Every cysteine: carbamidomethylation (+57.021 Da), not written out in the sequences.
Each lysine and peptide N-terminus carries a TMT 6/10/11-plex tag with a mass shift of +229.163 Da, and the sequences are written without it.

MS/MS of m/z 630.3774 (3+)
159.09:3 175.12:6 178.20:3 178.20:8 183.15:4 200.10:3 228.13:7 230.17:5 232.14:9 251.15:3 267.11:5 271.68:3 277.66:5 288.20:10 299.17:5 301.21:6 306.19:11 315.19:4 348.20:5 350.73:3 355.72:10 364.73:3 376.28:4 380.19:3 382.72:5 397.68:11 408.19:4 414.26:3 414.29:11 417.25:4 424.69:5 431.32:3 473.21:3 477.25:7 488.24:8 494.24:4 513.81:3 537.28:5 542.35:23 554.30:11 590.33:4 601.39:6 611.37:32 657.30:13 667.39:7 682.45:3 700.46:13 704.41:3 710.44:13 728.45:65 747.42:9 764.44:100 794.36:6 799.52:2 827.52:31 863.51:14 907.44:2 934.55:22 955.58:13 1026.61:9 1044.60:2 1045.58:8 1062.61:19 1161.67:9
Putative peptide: ALQSVVQAVPLHELR
ID confidence: near certain, 99%
Could also be: -
Formula: C82[13C]4H146N23[15N]O23
Monoisotopic mass: 1888.1097 Da
Precursor mass error: +0.3 ppm
Bonds covered: 13 of 14
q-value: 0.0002
Protein's organism: Mus musculus
Stretches of unproven order: S4-V5
Fragment matches: 175.12 y1, 200.10 internal QA, 228.13 internal VQ, 230.17 intact tag, 251.15 internal LH, 267.11 internal HE, 277.66 y4^2, 288.20 y2, 299.17 internal VQA, 301.21 b1, 348.20 internal PLH, 380.19 internal LHE, 382.72 y6^2, 414.29 b2, 417.25 y3, 477.25 internal PLHE, 537.28 y4-NH3, 542.35 b3, 554.30 y4, 590.33 internal PLHEL, 611.37 b4-H2O, 667.39 y5, 700.46 a5, 710.44 b5-H2O, 728.45 b5, 747.42 y6-NH3, 764.44 y6, 799.52 a6, 827.52 b6, 863.51 y7, 934.55 y8, 955.58 b7, 1026.61 b8, 1044.60 y9-H2O, 1045.58 y9-NH3, 1062.61 y9, 1161.67 y10

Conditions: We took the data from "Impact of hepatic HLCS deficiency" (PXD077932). The biological material was derived from Mus musculus. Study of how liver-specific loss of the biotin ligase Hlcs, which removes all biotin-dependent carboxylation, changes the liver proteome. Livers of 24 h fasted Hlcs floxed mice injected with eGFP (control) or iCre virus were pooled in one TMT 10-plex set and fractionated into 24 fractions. The sample: run type: fraction series; material: liver; genotype: Hlcs floxed; time: 24 h fasted; tmt mix: eGFP-injected control and iCre-injected Hlcs liver knockout; fraction: 10. The protease here was trypsin. Recorded with HCD fragmentation (instrument: Orbitrap Fusion Lumos).